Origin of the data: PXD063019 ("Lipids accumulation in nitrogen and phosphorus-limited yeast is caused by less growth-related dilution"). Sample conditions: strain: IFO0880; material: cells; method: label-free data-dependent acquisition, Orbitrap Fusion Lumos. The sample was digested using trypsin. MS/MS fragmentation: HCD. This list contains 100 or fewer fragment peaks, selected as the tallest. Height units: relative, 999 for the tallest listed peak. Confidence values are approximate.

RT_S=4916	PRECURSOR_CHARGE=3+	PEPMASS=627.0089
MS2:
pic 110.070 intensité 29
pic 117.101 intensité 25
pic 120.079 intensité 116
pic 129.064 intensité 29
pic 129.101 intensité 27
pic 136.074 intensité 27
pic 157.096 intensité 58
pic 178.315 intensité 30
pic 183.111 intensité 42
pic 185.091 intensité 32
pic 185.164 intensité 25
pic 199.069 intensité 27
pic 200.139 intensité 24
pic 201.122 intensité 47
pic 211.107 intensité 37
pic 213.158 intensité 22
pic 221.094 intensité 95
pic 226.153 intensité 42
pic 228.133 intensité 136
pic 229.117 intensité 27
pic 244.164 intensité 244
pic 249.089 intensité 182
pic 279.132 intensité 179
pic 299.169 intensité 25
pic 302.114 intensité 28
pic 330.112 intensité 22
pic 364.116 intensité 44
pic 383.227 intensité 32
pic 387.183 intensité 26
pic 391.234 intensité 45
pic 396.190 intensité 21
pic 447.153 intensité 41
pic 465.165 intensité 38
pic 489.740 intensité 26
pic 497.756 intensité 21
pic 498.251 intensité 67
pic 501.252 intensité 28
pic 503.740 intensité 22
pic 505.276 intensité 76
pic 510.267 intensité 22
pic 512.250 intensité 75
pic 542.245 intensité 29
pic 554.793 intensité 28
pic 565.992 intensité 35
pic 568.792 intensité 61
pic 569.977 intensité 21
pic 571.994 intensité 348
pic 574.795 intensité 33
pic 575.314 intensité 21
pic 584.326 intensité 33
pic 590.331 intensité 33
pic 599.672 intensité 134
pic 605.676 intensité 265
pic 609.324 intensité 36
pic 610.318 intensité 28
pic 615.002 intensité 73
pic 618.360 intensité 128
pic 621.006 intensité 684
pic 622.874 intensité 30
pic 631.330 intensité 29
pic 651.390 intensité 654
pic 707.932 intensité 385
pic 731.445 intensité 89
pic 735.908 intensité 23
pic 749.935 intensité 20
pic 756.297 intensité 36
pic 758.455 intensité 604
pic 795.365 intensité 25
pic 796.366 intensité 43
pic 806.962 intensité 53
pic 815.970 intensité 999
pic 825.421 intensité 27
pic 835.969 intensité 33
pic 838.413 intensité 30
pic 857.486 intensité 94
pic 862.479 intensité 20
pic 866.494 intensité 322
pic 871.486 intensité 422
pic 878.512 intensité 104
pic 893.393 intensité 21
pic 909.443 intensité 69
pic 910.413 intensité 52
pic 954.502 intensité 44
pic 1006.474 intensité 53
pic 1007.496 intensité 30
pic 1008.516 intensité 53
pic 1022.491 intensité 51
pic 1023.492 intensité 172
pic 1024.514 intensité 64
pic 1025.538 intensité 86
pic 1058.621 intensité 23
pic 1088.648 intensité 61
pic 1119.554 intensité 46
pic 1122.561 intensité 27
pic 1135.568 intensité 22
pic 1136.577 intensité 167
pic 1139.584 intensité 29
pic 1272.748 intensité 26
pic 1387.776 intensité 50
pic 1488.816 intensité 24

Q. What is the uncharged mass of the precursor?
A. The neutral mass is 1878.005 Da, from (m/z − 1.00728) × 3.

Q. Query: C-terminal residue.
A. The residue is lysine (K).

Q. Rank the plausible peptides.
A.
1. M(ox)TDTIGRPIFLINFPK (99%)

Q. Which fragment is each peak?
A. 244.164 -> y2 | 391.234 -> y3 | 505.276 -> y4 | 618.360 -> y5 | 731.445 -> y6 | 878.512 -> y7 | 1088.648 -> y9 | 622.874 -> y10++ | 651.390 -> y11++ | 707.932 -> y12++ | 758.455 -> y13++ | 815.970 -> y14++ | 866.494 -> y15++ | 249.089 -> b2 | 364.116 -> b3 | 465.165 -> b4 | 396.190 -> b7++ | 501.252 -> b9++ | 574.795 -> b10++ | 631.330 -> b11++ | 129.101 -> y1-H2O | 226.153 -> y2-H2O | 749.935 -> y13-NH3++ | 806.962 -> y14-H2O++ | 857.486 -> y15-H2O++ | 185.091 -> b2-CH4SO | 447.153 -> b4-H2O | 387.183 -> b7-H2O++ | 221.094 -> a2 | 605.676 -> prec-CH4SO+++ | 621.006 -> prec-H2O+++ | 200.139 -> int IN-CO | 228.133 -> int IN | 120.079 -> Imm-F